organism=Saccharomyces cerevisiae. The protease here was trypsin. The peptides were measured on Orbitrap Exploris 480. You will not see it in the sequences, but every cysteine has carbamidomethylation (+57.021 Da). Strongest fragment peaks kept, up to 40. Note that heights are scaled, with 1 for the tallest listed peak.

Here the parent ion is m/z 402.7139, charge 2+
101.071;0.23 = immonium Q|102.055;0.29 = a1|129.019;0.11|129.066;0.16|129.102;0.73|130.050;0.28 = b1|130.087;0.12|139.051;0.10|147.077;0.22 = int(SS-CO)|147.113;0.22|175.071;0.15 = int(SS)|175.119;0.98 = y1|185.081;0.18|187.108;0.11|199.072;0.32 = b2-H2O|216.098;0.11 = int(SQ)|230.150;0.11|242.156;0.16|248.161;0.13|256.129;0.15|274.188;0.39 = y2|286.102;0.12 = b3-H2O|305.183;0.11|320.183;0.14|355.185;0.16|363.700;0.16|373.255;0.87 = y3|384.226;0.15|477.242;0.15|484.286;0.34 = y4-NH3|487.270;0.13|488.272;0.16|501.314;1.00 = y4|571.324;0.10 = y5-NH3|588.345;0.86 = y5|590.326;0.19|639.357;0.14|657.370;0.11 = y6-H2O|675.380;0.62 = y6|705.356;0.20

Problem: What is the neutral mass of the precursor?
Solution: 803.413 Da, obtained as 2 × (m/z − 1.00728).

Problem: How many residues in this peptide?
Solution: Its length is 7 residues.

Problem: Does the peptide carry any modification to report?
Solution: Reportable modification: yes; acetylation on the N-terminus.

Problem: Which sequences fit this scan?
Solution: {"(+42.01)-SSSQVVR": 0.99}

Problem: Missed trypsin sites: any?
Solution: None.

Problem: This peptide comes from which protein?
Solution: Cytochrome B pre-mRNA-processing protein 6 (CBP6, P07253), residues 2 to 8.

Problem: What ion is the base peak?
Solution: m/z: 501.314 | Ion: y4 | Description: the last 4 residues (QVVR), charge 1+